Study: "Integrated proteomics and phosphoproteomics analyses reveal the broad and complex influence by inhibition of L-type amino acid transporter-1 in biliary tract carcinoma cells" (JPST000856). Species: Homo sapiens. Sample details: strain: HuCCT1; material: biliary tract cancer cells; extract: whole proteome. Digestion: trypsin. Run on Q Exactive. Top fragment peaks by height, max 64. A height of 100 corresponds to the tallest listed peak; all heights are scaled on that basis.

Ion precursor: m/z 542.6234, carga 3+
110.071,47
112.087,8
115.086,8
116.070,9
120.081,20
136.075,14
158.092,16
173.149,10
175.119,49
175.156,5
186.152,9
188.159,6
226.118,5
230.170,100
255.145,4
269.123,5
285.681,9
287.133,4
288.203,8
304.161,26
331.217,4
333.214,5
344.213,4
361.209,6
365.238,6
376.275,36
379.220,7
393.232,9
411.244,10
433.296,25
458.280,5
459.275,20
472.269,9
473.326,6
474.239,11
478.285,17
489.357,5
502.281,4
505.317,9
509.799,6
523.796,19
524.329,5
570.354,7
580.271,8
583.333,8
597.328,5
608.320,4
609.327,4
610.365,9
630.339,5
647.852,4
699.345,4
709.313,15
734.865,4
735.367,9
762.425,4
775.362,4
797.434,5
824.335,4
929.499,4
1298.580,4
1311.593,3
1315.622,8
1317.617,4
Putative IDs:
1) (+229.16)-NTK(+229.16)DEFEER	0.99
Monoisotopic mass: 1624.8462 Da
Precursor mass error: +1.3 ppm
Matched intensity: 42%
Cleavages seen: 7 of 8
Observed mass: 1624.848 Da
Order not fixed by the main ion series: T2-K3
Peak identities:
175.119: y1
304.161: y2
580.271: y4
709.313: y5
824.335: y6
344.213: b1
459.275: b4 2+
523.796: b5 2+
597.328: b6 2+
158.092: y1-NH3
287.133: y2-NH3
112.087: R-NH3 immonium
120.081: F immonium
230.170: intact tag